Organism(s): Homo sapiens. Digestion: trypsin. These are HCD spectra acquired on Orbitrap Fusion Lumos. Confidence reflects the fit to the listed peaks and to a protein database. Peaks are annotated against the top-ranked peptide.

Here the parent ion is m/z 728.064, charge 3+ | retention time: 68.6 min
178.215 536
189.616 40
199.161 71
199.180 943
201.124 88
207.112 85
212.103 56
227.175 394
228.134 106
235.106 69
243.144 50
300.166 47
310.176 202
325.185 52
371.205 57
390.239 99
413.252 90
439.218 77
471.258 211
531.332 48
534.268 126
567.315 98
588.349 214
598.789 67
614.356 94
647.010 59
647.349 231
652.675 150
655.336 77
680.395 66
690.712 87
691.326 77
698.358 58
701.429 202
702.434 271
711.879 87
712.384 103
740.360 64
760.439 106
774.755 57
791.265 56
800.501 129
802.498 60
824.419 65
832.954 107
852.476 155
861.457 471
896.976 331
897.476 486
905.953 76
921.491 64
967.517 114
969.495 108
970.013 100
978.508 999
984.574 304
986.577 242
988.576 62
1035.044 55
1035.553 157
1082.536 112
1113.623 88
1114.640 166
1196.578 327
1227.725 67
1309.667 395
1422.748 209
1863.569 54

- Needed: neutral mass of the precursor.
  Take the m/z, subtract 1.00728, multiply what remains by 3, and you get 2181.170 Da.

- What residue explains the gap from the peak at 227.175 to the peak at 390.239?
  Delta = 163.064; match: tyrosine (Y) (residue mass 163.063).

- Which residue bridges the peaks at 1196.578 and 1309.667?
  Delta = 113.089; match: leucine or isoleucine (L/I) (residue mass 113.084).

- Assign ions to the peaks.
  y(2) +YK = 310.176, y(3) +E = 439.218, y(4) +K = 567.315, y(5) +L = 680.395, y(7) +TA = 852.476, y(8) +D = 967.517, y(9) +D = 1082.536, y(10) +N = 1196.578, y(10)^2 = 598.789, y(11) +L = 1309.667, y(11)^2 = 655.336, y(12) +I = 1422.748, y(12)^2 = 711.879, y(13)^2 +K[GG] = 832.954, y(14)^2 +G = 861.457, y(15)^2 +A = 896.976, y(16)^2 +Y = 978.508, y(16)^3 = 652.675, y(17)^2 +I = 1035.044, b(2) +LI = 227.175, b(3) +Y = 390.239, b(6) +AGK[GG] = 760.439, y(16)-18^2 = 969.495, a(2) = 199.180, internal YA-28 = 207.112, internal LN = 228.134, internal YA = 235.106, internal GK[GG] = 300.166, internal AGK[GG] = 371.205, internal GK[GG]I = 413.252, internal YAGK[GG] = 534.268, y(12)^2 isotope = 712.384, y(15)^2 isotope = 897.476

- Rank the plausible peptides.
  LIYAGK[GG]ILNDDTALKEYK (confidence 99%)